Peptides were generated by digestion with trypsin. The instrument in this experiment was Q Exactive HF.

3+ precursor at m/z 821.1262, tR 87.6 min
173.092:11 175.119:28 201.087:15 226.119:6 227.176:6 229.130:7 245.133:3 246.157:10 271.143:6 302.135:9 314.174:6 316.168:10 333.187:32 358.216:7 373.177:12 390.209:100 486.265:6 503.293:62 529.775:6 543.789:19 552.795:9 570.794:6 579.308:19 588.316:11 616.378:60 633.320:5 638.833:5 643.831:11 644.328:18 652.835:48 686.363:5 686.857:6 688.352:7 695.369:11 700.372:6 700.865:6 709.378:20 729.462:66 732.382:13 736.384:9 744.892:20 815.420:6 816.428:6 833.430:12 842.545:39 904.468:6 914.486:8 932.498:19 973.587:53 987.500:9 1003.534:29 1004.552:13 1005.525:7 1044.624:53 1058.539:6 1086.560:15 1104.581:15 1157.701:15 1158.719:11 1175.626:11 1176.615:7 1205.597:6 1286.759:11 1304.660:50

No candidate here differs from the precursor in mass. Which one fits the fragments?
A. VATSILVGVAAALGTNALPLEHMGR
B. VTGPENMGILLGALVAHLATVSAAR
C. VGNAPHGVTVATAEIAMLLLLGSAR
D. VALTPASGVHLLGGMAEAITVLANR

Best fit: C
b and y ions that find a matching peak: 1 for A, 3 for B, 26 for C and 1 for D.

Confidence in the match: 99%
Marked peaks: y_1 +R (175.119); y_2 +A (246.157); y_3 +S (333.187); y_4 +G (390.209); y_5 +L (503.293); y_6 +L (616.378); y_7 +L (729.462); y_8 +L (842.545); y_9 +M (973.587); y_10 +A (1044.624); y_11 +I (1157.701); y_12 +E (1286.759); b_3 +VGN (271.143); b_7 (633.320); b_8 +V (732.382); b_9 +T (833.430); b_10 +V (932.498); b_11 +A (1003.534); b_12 +T (1104.581); b_12^2+ (552.795); b_13 +A (1175.626); b_13^2+ (588.316); b_14 +E (1304.660); b_14^2+ (652.835); b_15^2+ +I (709.378); b_16^2+ +A (744.892); y_2-NH3 (229.130); y_5-NH3 (486.265); b_9-H2O (815.420); b_10-H2O (914.486); b_12-H2O (1086.560); b_12-H2O^2+ (543.789); b_13-H2O^2+ (579.308); b_14-H2O^2+ (643.831); b_14-NH3^2+ (644.328); b_15-H2O^2+ (700.372); b_15-NH3^2+ (700.865); b_16-NH3^2+ (736.384); int AT (173.092); int AE (201.087); int LL (227.176); int ML (245.133); int TAE (302.135); int AEI (314.174); int IAM (316.168); int MLL (358.216)